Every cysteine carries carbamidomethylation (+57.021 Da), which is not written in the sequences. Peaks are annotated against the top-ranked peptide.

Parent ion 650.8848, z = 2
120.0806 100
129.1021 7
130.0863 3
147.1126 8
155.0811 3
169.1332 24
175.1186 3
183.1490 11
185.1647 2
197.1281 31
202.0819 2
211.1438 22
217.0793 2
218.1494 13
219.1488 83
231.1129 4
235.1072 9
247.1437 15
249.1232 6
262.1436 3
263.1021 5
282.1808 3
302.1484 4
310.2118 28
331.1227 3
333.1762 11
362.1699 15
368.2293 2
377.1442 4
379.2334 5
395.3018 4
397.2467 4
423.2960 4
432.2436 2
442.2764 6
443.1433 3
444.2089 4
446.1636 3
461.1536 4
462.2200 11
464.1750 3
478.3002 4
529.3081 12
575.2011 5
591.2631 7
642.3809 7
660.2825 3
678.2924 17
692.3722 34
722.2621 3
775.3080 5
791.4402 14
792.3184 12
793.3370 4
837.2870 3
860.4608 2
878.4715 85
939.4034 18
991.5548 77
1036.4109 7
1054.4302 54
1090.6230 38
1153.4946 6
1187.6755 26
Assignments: 878.4715 [y8], 991.5548 [y9], 1090.6230 [y10], 692.3722 [y6], 197.1281 [internal PV], 310.2118 [b3], 1187.6755 [y11], 169.1332 [internal PV-CO], 211.1438 [b2], 791.4402 [y7], 529.3081 [y5], 183.1490 [a2], 442.2764 [y4], 423.2960 [b4], 395.3018 [a4], 397.2467 [internal PVIS], 175.1186 [y1], 155.0811 [internal GP], 860.4608 [y8-H2O], 368.2293 [y3-NH3]
Putative IDs:
1. IPVISVYSGPLR	almost certain
PTMs: none
Molecular formula: C61H101N15O16
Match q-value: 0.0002
Residues whose order the peaks leave open: G9-L11

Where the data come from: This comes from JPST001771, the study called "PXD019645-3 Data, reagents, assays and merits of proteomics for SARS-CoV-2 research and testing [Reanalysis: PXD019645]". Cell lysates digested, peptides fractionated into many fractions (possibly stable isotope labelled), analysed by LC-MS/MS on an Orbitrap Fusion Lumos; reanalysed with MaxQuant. Recorded for this sample: material: cells. Cleavage enzyme: trypsin. Instrument | Orbitrap Fusion Lumos.